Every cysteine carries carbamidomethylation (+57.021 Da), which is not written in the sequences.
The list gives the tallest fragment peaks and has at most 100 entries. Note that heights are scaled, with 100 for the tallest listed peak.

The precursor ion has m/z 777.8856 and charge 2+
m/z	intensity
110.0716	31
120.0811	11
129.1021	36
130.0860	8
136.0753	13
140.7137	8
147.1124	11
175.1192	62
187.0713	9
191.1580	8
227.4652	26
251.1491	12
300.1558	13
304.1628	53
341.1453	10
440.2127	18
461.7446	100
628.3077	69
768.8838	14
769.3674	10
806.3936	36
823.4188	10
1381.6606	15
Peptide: LADAFDVPHREER, probability 0.90
Modified residues: none
Theoretical neutral mass: 1553.7587 Da
Explained intensity: 72%
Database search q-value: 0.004
Organism: Myxococcus xanthus
Order not shown by the fragments: L1-D3, A4-D6, P8-E11
Marked peaks: H immonium at 110.07, F immonium at 120.08, y1 at 175.12, AD internal at 187.07, b3 at 300.16, y2 at 304.16, y7 2+ at 461.74, y10 2+ at 628.31, p-H2O 2+ at 768.88, p-NH3 2+ at 769.37, y6-NH3 at 806.39, y6 at 823.42

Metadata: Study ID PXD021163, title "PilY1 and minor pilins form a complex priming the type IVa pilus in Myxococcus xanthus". The sample material stems from Myxococcus xanthus DK 1622. Sample conditions: strain: DK1622 derivative. Enzymatic digestion was performed using trypsin. Spectra from Q Exactive.